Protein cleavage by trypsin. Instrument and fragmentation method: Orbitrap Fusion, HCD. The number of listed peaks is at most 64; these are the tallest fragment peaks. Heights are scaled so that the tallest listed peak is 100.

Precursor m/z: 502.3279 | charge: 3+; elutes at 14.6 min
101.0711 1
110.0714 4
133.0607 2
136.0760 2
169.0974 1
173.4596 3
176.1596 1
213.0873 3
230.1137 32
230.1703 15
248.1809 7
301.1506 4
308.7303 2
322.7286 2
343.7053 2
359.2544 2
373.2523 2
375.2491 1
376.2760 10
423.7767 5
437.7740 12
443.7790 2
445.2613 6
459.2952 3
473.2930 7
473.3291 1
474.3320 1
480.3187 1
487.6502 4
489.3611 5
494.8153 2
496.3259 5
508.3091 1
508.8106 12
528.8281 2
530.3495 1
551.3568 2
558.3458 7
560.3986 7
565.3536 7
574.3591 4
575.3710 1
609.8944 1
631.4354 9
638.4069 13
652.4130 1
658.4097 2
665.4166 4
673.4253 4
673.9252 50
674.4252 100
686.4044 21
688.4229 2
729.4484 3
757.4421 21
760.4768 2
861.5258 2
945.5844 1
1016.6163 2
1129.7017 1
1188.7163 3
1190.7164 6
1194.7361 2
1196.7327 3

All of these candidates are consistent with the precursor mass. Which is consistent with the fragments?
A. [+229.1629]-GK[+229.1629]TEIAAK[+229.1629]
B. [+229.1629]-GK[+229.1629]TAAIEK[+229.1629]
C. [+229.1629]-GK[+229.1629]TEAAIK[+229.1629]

Answer: C
b and y ion matches: 10 for A, 8 for B and 16 for C.

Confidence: 99%
Identified fragments: [(230.17, "cleaved tag"), (322.73, "b(2)^2"), (373.25, "b(3)^2"), (376.28, "y(1)"), (437.77, "b(4)^2"), (473.29, "b(5)^2"), (489.36, "y(2)"), (496.33, "precursor-H2O^3"), (508.81, "b(6)^2"), (560.40, "y(3)"), (565.35, "b(7)^2"), (609.89, "y(7)^2"), (631.44, "y(4)"), (760.48, "y(5)"), (861.53, "y(6)"), (945.58, "b(5)"), (1016.62, "b(6)"), (1129.70, "b(7)")]